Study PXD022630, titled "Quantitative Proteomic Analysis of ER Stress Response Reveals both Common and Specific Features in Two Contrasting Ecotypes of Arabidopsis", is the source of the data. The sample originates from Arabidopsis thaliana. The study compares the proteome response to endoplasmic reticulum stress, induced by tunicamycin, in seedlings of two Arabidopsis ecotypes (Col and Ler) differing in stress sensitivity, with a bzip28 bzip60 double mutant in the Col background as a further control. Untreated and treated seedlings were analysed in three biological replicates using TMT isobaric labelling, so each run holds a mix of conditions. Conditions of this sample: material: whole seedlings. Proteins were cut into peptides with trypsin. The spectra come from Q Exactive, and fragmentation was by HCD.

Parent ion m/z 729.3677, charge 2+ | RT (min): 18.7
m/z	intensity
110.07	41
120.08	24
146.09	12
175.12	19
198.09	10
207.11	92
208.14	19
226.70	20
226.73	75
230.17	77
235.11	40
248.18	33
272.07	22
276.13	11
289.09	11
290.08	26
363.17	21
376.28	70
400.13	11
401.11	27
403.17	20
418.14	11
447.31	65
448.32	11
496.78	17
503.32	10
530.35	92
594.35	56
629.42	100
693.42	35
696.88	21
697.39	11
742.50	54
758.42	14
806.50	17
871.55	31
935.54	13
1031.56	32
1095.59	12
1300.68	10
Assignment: SFQC[Carbamidomethyl]ELVM[Oxidation]AK[TMT6plex]
Estimated confidence: 0.99
Modified residues: carbamidomethylation on C4, oxidation on M8 and a TMT 6/10/11-plex tag on K10
Chemical formula: C60[13C]4H105N14[15N]O19S2
Precursor mass error: -3.3 ppm
Bond coverage: 8 of 9
Neutral mass: 1456.721 Da
Residues the ladder does not order: S1-F2
Ion assignments:
110.07	41	unknown
120.08	24	imm. F
146.09	12	unknown
175.12	19	unknown
198.09	10	unknown
207.11	92	a2
208.14	19	unknown
226.70	20	unknown
226.73	75	unknown
230.17	77	whole tag
235.11	40	b2
248.18	33	unknown
272.07	22	unknown
276.13	11	unknown
289.09	11	unknown
290.08	26	unknown
363.17	21	b3
376.28	70	y1
400.13	11	internal-QC[Carbamidomethyl]E-18
401.11	27	unknown
403.17	20	internal-C[Carbamidomethyl]EL
418.14	11	internal-QC[Carbamidomethyl]E
447.31	65	y2
448.32	11	y2 M+1
496.78	17	unknown
503.32	10	unknown
530.35	92	y3-64
594.35	56	y3
629.42	100	y4-64
693.42	35	y4
696.88	21	unknown
697.39	11	unknown
742.50	54	y5-64
758.42	14	unknown
806.50	17	y5
871.55	31	y6-64
935.54	13	y6
1031.56	32	y7-64
1095.59	12	y7
1300.68	10	unknown